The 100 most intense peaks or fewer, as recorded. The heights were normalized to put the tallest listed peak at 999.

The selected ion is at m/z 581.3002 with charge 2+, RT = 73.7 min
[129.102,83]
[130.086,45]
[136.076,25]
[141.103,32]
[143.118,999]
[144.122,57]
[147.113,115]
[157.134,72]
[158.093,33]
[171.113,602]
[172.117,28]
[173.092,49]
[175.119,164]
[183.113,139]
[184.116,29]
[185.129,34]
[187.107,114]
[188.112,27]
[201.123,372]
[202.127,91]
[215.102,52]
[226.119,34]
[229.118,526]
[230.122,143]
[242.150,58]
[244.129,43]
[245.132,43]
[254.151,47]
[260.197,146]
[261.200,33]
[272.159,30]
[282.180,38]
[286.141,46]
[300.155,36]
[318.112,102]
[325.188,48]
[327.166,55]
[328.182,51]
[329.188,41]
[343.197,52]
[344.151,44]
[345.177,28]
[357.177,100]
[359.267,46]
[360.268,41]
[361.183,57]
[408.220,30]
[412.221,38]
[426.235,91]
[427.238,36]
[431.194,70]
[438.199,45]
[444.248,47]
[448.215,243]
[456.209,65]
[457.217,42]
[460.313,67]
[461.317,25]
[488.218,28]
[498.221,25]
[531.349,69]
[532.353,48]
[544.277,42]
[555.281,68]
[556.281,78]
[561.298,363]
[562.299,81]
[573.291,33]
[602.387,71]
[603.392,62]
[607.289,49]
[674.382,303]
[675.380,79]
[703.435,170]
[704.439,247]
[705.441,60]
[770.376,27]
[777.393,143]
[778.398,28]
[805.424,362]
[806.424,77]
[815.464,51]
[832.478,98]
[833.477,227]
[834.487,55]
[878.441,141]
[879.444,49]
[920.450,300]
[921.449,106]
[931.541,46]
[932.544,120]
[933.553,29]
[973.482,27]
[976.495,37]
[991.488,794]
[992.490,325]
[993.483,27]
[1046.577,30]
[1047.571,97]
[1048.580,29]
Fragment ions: y1 +R at 175.119; y3 +GE at 361.183; y4 +S at 448.215; y5 +L at 561.298; y6 +L at 674.382; y7 +M at 805.424; y8 +D at 920.450; y9 +A at 991.488; b2 +AV at 171.113; b3 +A at 242.150; b4 +D at 357.177; b5 +M at 488.218; y1-NH3 at 158.093; y5-NH3 at 544.277; y9-H2O at 973.482; a2 at 143.118; internal-LS-H2O at 183.113; internal-LS at 201.123; internal-ML at 245.132; internal-VAD at 286.141; internal-ADM at 318.112; internal-ADML at 431.194; a2 M+1 at 144.122; b2 M+1 at 172.117; internal-LS-H2O M+1 at 184.116; internal-LS M+1 at 202.127; y5 M+1 at 562.299; y6 M+1 at 675.380; y7 M+1 at 806.424; y8 M+1 at 921.449; y9 M+1 at 992.490
Peptide call: AVADMLLSGER - 0.99
Monoisotopic mass: 1160.5860 Da
Error: -0.1 ppm
Share of listed intensity explained: 56%
Bonds covered: 8 of 10
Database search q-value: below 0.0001
Protein: NADH-quinone oxidoreductase (nuoG, Q1LPV7)
Location: 460-470
Residues whose order the peaks leave open: A1-V2, G9-E10
Looks chimeric with: LDVETAATVIK (2+, m/z 580.33): y1 at 147.113; b2 at 229.118; y2 at 260.197; y3 at 359.267; y4 at 460.313; y5 at 531.349; y6 at 602.387; y7 at 703.435; y8 at 832.478; y9 at 931.541; y10 at 1046.577

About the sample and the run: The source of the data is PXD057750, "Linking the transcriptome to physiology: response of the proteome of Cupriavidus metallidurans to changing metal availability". Biological source: Cupriavidus metallidurans CH34. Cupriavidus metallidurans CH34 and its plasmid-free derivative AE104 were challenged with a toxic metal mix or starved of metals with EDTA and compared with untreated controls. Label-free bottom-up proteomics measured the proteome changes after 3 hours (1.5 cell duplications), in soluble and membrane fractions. The enzyme used for digestion was trypsin. Instrument: Orbitrap Exploris 480, HCD.